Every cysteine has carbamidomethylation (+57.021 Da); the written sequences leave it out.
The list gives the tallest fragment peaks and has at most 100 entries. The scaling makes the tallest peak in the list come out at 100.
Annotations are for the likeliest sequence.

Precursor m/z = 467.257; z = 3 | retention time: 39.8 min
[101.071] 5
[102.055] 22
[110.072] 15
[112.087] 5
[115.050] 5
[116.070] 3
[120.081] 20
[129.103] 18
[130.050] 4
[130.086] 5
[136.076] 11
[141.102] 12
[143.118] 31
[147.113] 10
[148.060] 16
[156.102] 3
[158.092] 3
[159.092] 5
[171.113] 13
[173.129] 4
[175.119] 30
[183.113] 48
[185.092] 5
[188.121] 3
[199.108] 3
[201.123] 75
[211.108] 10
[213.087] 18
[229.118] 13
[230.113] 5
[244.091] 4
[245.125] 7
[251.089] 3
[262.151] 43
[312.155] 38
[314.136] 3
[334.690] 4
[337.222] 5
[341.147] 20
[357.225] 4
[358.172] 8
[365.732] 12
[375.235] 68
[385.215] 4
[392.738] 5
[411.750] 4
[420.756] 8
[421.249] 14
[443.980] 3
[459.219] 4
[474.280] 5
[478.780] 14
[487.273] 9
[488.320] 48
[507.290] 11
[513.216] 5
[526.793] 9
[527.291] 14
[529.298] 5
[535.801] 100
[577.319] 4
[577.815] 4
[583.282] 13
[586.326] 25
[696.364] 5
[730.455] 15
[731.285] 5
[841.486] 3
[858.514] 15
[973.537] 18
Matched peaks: 101.071 -> immonium Q; 102.055 -> a1; 112.087 -> immonium R-NH3; 158.092 -> y1-NH3; 171.113 -> internal-TP-CO; 175.119 -> y1; 185.092 -> internal-PD-CO; 188.121 -> y3 2+; 199.108 -> internal-TP; 201.123 -> a2; 211.108 -> b2-H2O; 213.087 -> internal-PD; 229.118 -> b2; 244.091 -> internal-DQ; 245.125 -> y2-NH3; 262.151 -> y2; 312.155 -> b3-H2O; 314.136 -> internal-TPD; 341.147 -> internal-PDQ; 357.225 -> y3-H2O; 365.732 -> y5 2+; 375.235 -> y3; 420.756 -> y6-H2O 2+; 421.249 -> y6-NH3 2+; 487.273 -> y7 2+; 488.320 -> y4; 526.793 -> y8-H2O 2+; 527.291 -> y8-NH3 2+; 535.801 -> y8 2+; 577.319 -> y9-H2O 2+; 577.815 -> y9-NH3 2+; 583.282 -> internal-PDQK(gg); 586.326 -> y9 2+; 696.364 -> internal-PDQK(gg)L; 730.455 -> y5; 841.486 -> y6-NH3; 858.514 -> y6; 973.537 -> y7
Match: EVTPDQK(gg)LLSR (0.99)
Formula: C59H102N18O21
Monoisotopic mass: 1398.7467 Da
Intensity explained: 70%
Taxon: Mus musculus
Precursor neutral mass: 1398.749 Da

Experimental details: Organism: Mus musculus. Proteolytic enzyme: trypsin. Fragmentation: HCD; instrument: Q Exactive.